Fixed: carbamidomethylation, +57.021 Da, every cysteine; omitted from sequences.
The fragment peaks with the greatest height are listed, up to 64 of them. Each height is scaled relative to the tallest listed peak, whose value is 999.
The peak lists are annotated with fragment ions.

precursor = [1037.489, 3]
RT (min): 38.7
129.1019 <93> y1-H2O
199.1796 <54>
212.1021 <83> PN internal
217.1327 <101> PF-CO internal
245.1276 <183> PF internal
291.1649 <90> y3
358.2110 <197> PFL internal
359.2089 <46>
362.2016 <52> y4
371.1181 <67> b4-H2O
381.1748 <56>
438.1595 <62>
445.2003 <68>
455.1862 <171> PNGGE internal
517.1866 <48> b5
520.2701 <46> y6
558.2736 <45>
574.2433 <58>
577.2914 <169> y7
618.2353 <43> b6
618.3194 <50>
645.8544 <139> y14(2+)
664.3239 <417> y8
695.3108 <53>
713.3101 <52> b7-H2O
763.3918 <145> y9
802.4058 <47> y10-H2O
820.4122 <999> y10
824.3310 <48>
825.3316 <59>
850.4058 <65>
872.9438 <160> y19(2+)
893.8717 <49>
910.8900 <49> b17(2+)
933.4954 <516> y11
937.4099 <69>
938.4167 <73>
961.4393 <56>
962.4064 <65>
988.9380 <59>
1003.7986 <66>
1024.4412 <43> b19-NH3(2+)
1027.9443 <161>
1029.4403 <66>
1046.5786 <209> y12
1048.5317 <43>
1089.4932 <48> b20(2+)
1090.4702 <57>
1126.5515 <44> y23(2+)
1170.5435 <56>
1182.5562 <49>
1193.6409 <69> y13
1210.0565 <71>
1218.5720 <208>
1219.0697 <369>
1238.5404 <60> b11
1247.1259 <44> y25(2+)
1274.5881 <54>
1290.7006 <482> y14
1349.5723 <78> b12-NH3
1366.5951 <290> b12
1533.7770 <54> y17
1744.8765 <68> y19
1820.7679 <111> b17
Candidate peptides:
- GDSEQTLQNHQQPNGGEPFLIGVSGGTASGK, highly likely
Modifications: none; Formula: C130H204N40O49; Theoretical neutral mass: 3109.4701 Da; Matched intensity: 71%; Bond coverage: 17 of 30; Measured neutral mass: 3109.445 Da; Order not shown by the fragments: G1-Q5, L7-Q8, N9-Q11, P13-N14, G15-E17, G26-T27, S29-K31

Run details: Species of origin: Homo sapiens. Fragmentation technique: HCD.